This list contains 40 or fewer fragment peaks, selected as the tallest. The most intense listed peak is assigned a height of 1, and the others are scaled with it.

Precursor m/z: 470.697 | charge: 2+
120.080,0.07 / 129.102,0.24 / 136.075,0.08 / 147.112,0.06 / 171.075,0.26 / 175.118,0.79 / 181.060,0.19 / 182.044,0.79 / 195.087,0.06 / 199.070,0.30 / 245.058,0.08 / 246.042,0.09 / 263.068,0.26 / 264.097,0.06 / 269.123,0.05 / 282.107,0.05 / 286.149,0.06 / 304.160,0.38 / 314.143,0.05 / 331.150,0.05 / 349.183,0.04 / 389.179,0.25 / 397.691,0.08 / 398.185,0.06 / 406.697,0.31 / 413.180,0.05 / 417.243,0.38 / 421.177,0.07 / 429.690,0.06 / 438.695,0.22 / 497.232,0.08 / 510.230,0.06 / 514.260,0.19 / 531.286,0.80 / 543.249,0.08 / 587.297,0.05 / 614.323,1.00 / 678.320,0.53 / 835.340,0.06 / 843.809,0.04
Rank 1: DM(+15.99)M(+15.99)NLER (secure)
PTMs: oxidation on M2 and oxidation on M3 | Calculated mass: 939.3790 Da | Explained intensity: 61% | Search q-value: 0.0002 | Protein match: Low-affinity phosphate transporter PHO91 (PHO91, P27514) | Taxon: Saccharomyces cerevisiae | Precursor neutral mass: 939.379 Da
Ion assignments: {"175.118": "y1", "199.070": "b2-CH4SO", "245.058": "b2-H2O", "263.068": "b2", "286.149": "y2-H2O", "304.160": "y2", "331.150": "y5-NH3++", "413.180": "y6++", "417.243": "y3", "438.695": "parent-CH4SO++", "514.260": "y4-NH3", "531.286": "y4", "614.323": "y5-CH4SO", "678.320": "y5"}

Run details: The sample originates from Saccharomyces cerevisiae. Sample conditions: strain: BY4742 derivative; material: purified oligosaccharyltransferase complex; genotype: OST3 complex only (ost6 deletion, OST3 overexpression, OST4-1D4 tag); extract: tryptic peptides, EndoH deglycosylated. Protease: trypsin. Instrument: Q Exactive, HCD.